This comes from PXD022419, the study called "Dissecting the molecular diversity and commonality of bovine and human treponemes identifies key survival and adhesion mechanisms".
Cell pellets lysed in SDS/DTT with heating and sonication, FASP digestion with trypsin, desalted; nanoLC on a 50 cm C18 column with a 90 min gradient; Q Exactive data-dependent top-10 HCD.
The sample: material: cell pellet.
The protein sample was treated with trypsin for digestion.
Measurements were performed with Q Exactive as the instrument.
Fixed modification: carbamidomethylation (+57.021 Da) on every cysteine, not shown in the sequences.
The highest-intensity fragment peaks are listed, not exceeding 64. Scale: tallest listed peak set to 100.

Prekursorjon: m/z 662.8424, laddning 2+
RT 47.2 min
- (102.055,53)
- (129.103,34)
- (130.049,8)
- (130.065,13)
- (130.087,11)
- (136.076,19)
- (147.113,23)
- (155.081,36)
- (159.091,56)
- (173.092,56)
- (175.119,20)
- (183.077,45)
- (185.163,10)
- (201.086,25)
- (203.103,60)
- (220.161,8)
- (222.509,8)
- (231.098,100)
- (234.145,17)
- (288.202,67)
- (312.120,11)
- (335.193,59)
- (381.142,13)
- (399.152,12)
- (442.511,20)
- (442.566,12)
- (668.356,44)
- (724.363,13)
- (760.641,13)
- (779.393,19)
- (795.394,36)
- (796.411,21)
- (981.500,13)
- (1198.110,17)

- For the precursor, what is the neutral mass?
  With 1.00728 as the proton mass, (m/z − 1.00728) × 2 = 1323.670 Da.

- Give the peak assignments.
  102.055 [Imm-E], 136.076 [Imm-Y], 175.119 [y1+], 203.103 [a2+], 231.098 [b2+], 288.202 [y2+], 724.363 [y6+], 795.394 [y7+], 981.500 [y9+]

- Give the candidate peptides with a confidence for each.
  TELSVAYGTDLR 99%

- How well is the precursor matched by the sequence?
  The calculated m/z is 662.8408, so the error is +2.4 ppm.